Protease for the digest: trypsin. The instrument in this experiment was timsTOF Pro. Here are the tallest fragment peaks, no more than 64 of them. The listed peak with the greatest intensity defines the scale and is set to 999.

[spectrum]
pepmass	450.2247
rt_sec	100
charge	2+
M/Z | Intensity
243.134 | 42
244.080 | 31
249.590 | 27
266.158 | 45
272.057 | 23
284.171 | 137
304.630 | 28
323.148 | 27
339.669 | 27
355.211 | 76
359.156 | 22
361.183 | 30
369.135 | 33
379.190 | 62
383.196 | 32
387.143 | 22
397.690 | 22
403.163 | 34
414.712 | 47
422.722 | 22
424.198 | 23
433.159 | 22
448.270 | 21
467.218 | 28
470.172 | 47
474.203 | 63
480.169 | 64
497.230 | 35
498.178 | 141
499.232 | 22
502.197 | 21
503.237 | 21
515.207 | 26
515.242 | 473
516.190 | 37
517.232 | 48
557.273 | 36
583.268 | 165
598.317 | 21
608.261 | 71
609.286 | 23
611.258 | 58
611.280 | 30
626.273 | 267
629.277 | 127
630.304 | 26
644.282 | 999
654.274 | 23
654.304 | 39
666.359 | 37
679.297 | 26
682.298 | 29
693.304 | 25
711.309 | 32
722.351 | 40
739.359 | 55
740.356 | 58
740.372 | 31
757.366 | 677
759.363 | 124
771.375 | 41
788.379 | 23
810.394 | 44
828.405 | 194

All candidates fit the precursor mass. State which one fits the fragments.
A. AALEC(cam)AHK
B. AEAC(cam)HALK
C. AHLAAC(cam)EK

It's A: AALEC(cam)AHK.

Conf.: 0.99
Marked peaks: {"243.134": "internal-LE", "284.171": "y2", "355.211": "y3", "369.135": "internal-C(cam)AH", "379.190": "y6^2+", "403.163": "internal-LEC(cam)", "414.712": "y7^2+", "474.203": "internal-ALEC(cam)", "497.230": "y4-H2O", "498.178": "internal-EC(cam)AH", "515.242": "y4", "626.273": "y5-H2O", "644.282": "y5", "739.359": "y6-H2O", "757.366": "y6", "810.394": "y7-H2O", "828.405": "y7"}